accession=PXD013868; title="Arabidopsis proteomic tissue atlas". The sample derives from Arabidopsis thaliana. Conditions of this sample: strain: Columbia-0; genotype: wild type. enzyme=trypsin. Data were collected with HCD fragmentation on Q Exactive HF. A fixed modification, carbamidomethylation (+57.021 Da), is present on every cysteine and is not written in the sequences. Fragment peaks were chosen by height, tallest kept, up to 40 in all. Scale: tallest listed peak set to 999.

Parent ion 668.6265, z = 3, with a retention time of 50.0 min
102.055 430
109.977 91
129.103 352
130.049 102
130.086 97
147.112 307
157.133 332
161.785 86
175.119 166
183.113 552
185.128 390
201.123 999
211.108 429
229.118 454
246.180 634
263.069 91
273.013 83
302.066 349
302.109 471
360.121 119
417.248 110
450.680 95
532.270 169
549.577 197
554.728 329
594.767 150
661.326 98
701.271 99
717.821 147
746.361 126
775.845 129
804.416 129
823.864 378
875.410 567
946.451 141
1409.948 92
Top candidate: EVEPDM(ox)VCSHGADLSDVK
P(correct): 90%
Molecular formula: C81H130N22O33S2 | Mass error: -1.8 ppm | Share of listed intensity explained: 52% | Bonds covered: 7 of 17 | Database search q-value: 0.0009 | Order not shown by the fragments: E1-V2, P4-D5, M6-V7, C8-H10, G11-D16
Peak assignments: {"y1": 147.112, "y2": 246.180, "y8": 804.416, "y11 2+": 594.767, "y13 2+": 717.821, "y15 2+": 823.864, "y15 3+": 549.577, "b2": 229.118, "y1-H2O": 129.103, "y1-NH3": 130.086, "b2-H2O": 211.108, "a1": 102.055, "a2": 201.123, "internal DM(ox)": 263.069, "internal PDM(ox)": 360.121}